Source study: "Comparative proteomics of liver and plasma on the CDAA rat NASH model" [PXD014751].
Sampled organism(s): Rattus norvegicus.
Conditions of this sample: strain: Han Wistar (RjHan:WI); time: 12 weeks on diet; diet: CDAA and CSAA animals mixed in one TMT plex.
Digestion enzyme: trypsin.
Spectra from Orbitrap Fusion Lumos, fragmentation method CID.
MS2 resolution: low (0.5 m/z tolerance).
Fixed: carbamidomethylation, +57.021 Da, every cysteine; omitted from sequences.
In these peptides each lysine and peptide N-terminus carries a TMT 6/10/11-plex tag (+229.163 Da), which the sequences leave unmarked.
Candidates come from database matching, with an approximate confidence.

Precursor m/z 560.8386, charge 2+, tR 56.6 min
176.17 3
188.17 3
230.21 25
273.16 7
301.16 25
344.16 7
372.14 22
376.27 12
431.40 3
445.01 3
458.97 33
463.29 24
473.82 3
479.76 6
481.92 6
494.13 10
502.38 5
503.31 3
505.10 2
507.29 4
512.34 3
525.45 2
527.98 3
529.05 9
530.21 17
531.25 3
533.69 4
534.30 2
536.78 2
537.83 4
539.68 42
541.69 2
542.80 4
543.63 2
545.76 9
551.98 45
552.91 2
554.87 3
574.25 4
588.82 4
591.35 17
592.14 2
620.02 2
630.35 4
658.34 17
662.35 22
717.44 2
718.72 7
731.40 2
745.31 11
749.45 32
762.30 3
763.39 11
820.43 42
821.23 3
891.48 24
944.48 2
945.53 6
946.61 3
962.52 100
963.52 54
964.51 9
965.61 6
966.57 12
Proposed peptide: AASAQSK
Posterior probability: 99%
PTMs: only the fixed ones
Molecular formula: C42[13C]8H87N11[15N]2O15
Monoisotopic mass: 1119.6654 Da
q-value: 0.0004
Neutral mass: 1119.663 Da
Residues the ladder does not order: none
Peak annotations:
parent-18(2+) 551.98
y6 820.43
y5 749.45
b1 301.16
y2 463.29
y4 662.35
b2 372.14
b4 530.21
y3 591.35
b5 658.34
y1 376.27
b6 745.31
a1 273.16
a2 344.16
y3-17 574.25
a5 630.35
b4+i 531.25
y6+i 821.23
b4-18 512.34
y5-18 731.40